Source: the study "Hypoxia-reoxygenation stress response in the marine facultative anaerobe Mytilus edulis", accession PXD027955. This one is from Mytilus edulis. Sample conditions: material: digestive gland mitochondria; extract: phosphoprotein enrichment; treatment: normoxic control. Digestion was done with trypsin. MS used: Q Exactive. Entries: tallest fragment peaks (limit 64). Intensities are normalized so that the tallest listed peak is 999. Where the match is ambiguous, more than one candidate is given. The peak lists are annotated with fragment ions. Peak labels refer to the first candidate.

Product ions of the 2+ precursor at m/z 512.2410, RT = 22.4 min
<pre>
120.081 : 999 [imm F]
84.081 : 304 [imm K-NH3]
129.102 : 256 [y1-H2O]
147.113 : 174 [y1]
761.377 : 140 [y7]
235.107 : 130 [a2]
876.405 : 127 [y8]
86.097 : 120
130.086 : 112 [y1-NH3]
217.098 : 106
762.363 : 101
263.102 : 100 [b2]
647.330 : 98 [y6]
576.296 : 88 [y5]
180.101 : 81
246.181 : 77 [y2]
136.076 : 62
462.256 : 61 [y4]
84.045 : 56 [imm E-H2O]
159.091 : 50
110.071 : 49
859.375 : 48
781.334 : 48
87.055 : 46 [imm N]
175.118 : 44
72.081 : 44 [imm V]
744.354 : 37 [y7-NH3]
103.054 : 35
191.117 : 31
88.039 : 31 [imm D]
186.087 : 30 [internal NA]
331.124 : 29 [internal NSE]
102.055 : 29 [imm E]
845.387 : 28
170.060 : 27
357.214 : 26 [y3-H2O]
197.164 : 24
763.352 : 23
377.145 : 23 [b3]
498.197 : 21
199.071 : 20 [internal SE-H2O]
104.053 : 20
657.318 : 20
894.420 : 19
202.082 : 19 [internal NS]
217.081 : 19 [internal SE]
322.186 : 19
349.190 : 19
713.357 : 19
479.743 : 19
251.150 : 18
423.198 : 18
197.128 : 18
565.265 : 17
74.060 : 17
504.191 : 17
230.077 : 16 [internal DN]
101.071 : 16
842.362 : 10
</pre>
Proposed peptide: FDNANSEVK
Confidence in the match: 99%
Close rivals: nothing close
Mods: none; Error: +0.5 ppm; Share of listed intensity explained: 73%; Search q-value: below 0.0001; Protein: V-type proton ATPase subunit H (MEDL_20398, A0A8S3RBV9); Position in protein: 62-70; Organism: Mytilus edulis